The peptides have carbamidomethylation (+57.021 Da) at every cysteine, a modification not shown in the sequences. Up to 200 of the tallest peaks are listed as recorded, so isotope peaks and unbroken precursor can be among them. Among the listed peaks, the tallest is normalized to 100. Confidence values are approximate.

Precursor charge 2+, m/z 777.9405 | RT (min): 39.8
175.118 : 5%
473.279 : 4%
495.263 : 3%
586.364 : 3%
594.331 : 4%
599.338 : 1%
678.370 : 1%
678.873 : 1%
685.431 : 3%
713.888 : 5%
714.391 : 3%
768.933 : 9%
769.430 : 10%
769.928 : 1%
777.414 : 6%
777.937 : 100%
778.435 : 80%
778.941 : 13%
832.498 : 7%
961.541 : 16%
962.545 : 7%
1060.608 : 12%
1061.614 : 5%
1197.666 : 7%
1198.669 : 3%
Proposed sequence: KAGTHVEFVLGQIR [0.99]
Formula: C70H115N21O19; Error: -0.9 ppm; Matched intensity: 98%; Backbone bonds with an ion: 10 of 13; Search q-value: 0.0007; Order taken from the database: G3-T4, G11-I13
Peaks accounted for: y1 (175.118), y4 (473.279), y5 (586.364), y6 (685.431), y7 (832.498), y8 (961.541), y9 (1060.608), y10 (1197.666), y10++ (599.338), y12++ (678.370), y13++ (713.888), b5 (495.263), b6 (594.331), p-H2O++ (768.933), p-NH3++ (769.430), p++ (777.937), y12++ isotope (678.873), y13++ isotope (714.391), p-NH3++ isotope (769.928), p++ isotope (778.435), p++ 2nd isotope (778.941), y8 isotope (962.545), y9 isotope (1061.614), y10 isotope (1198.669)

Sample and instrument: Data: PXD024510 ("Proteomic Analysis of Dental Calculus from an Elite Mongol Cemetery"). Shotgun palaeoproteomics of ancient human dental calculus from Mongol-era elite individuals in permafrost burials was used to detect dietary proteins, especially milk proteins from yak, horse, cattle and sheep/goat. Calculus from 11 adult individuals was analysed, one run per individual, with no experimental groups. Sample conditions: organism: Homo sapiens; material: dental calculus (archaeological); extract: SP3 protein extraction, trypsin digest. Proteolysis was carried out with trypsin.